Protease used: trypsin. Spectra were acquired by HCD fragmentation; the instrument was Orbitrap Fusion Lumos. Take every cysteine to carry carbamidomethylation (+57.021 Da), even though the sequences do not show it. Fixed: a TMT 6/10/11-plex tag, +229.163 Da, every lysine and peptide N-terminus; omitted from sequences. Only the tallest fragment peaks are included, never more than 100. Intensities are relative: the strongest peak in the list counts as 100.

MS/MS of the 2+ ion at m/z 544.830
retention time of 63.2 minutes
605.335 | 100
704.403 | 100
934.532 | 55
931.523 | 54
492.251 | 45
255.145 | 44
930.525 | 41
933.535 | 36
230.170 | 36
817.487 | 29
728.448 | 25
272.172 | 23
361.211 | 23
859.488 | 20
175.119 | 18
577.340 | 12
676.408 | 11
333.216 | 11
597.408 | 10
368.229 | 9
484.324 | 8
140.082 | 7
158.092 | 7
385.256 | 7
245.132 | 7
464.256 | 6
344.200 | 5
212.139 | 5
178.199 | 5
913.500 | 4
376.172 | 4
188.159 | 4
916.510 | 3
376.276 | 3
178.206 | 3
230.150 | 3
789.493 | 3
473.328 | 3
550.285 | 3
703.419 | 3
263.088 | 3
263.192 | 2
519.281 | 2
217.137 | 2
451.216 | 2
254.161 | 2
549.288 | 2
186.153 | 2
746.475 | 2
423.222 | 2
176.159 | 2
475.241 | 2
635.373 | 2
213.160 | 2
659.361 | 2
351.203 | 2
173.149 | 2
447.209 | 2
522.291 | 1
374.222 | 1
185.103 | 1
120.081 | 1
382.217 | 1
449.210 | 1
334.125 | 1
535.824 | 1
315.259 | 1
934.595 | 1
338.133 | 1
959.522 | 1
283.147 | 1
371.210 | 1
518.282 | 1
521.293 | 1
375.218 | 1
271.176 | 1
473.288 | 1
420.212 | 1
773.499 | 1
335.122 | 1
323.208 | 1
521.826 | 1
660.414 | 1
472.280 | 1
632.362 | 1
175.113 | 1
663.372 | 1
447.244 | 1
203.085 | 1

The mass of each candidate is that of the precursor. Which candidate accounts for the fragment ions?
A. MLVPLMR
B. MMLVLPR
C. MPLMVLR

The answer is MMLVLPR, option B. b and y ions matched in the spectrum: 3 for A, 11 for B and 3 for C.

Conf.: 99%
Labelled peaks: y1 +R at 175.119 | y2 +P at 272.172 | y3 +L at 385.256 | y4 +V at 484.324 | y5 +L at 597.408 | y6 +M at 728.448 | b1 +M at 361.211 | b2 +M at 492.251 | b3 +L at 605.335 | b4 +V at 704.403 | b5 +L at 817.487 | y1-NH3 at 158.092 | y2-H2O at 254.161 | y2-NH3 at 255.145 | y3-NH3 at 368.229 | a1 at 333.216 | a2 at 464.256 | a3 at 577.340 | a4 at 676.408 | a5 at 789.493 | p-H2O++ at 535.824 | internal-LV at 213.160 | internal-ML-CO at 217.137 | internal-ML at 245.132 | internal-MLV at 344.200 | whole tag at 230.170